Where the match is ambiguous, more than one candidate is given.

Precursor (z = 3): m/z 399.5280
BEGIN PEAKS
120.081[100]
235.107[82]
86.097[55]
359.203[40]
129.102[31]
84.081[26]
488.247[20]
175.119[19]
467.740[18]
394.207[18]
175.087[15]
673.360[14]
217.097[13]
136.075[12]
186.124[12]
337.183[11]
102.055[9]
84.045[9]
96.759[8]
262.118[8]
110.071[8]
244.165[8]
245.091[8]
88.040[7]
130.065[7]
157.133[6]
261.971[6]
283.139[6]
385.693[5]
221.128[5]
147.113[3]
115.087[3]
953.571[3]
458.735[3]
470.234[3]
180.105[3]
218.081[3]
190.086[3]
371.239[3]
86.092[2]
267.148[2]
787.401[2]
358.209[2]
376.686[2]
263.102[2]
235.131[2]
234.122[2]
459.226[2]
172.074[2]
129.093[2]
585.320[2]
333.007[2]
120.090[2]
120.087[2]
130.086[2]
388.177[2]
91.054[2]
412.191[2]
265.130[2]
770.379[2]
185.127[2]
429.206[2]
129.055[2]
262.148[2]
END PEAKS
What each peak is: y1 +R = 175.119; y2 +S = 262.148; y3 +P = 359.203; y3^2+ = 180.105; y4 +E = 488.247; y6 +GK = 673.360; y6^2+ = 337.183; y7 +N = 787.401; y7^2+ = 394.207; y8^2+ +F = 467.740; b2 +DF = 263.102; y4-H2O = 470.234; y7-NH3 = 770.379; y7-NH3^2+ = 385.693; y8-H2O^2+ = 458.735; y8-NH3^2+ = 459.226; b2-H2O = 245.091; a1 = 88.040; a2 = 235.107; internal-GK = 186.124; internal-FN-CO = 234.122; internal-FN = 262.118; internal-NGKE = 429.206; immonium E-H2O = 84.045; immonium K-NH3 = 84.081; immonium E = 102.055; immonium F = 120.081
Proposed peptides: {"DFFNGKEPSR": "confident"}
PTMs: none
Chemical formula: C53H77N15O17
Theoretical neutral mass: 1195.5622 Da
Bonds covered: 7 of 9
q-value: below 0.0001

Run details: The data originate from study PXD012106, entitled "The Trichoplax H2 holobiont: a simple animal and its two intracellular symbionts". The sample comes from Trichoplax sp. H2. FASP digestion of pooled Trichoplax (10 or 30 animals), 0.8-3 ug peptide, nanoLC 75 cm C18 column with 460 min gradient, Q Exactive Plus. Recorded for this sample: material: whole animals. The digestion used trypsin. Acquired with HCD fragmentation.